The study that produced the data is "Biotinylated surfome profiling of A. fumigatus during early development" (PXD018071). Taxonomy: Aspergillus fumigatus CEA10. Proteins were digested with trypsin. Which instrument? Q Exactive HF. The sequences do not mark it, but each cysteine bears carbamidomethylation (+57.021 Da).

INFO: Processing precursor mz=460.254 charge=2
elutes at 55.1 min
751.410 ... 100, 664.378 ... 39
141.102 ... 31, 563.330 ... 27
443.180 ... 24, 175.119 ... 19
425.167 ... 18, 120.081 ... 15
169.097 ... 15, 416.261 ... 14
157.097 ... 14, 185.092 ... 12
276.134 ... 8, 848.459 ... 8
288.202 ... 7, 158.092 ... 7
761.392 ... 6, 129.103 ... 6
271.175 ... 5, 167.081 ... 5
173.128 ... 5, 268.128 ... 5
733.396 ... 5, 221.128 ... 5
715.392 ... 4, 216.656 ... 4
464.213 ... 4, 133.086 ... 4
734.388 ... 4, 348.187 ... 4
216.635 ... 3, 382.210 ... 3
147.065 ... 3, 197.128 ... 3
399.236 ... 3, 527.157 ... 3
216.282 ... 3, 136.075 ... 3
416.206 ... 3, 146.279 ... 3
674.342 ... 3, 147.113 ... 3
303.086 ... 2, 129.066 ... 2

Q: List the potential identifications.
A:
  APSTFQIR (confidence 0.99)

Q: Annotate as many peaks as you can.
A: 175.119: y1 | 288.202: y2 | 416.261: y3 | 563.330: y4 | 664.378: y5 | 751.410: y6 | 848.459: y7 | 169.097: b2 | 158.092: y1-NH3 | 271.175: y2-NH3 | 399.236: y3-NH3 | 733.396: y6-H2O | 734.388: y6-NH3 | 141.102: a2 | 157.097: internal PS-CO | 167.081: internal PS-H2O | 185.092: internal PS | 276.134: internal FQ | 464.213: internal STFQ | 120.081: imm. F

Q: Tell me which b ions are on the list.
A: b2.